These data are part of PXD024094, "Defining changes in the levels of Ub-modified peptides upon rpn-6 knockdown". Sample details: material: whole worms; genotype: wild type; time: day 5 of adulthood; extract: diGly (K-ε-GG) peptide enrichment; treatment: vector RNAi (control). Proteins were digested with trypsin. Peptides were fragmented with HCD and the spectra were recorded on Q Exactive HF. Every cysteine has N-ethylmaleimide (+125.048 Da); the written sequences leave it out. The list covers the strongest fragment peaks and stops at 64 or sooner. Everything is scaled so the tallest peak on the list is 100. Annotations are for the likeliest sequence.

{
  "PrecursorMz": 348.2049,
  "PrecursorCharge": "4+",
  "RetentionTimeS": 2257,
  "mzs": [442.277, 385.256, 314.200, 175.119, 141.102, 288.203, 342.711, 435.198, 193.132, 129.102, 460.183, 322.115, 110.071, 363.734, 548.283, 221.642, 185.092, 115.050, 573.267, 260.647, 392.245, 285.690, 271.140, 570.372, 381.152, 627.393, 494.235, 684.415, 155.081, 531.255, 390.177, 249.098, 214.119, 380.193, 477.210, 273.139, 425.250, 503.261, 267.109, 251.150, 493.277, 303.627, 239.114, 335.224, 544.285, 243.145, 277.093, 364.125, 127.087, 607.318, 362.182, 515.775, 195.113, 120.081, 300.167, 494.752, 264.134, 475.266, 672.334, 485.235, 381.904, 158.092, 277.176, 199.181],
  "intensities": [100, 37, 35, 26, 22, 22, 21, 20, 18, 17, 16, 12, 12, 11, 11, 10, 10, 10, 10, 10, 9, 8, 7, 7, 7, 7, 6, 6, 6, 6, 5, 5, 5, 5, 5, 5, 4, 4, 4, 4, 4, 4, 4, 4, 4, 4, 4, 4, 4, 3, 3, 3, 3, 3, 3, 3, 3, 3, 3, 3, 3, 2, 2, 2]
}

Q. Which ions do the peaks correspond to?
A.
m/z 175.119: y1
m/z 288.203: y2
m/z 385.256: y3
m/z 193.132: y3++
m/z 442.277: y4
m/z 221.642: y4++
m/z 684.415: y5
m/z 342.711: y5++
m/z 392.245: y6++
m/z 381.152: b3
m/z 494.235: b4
m/z 607.318: b5
m/z 158.092: y1-NH3
m/z 425.250: y4-NH3
m/z 364.125: b3-NH3
m/z 477.210: b4-NH3
m/z 127.087: internal-GP-CO
m/z 155.081: internal-GP
m/z 239.114: internal-EH-CO
m/z 249.098: internal-EH-H2O
m/z 251.150: internal-HL
m/z 267.109: internal-EH
m/z 300.167: internal-K[+114.0429]G
m/z 362.182: internal-EHL-H2O
m/z 380.193: internal-EHL
m/z 493.277: internal-EHLI
m/z 110.071: imm H

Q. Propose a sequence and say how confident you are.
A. NEHLIVK[+114.0429]GPIR
Probability: 99%

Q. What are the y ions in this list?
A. y1, y2, y3, y4, y5 and y6.

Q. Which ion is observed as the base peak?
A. m/z 442.277 = y4; the last 4 residues (GPIR), charge 1+.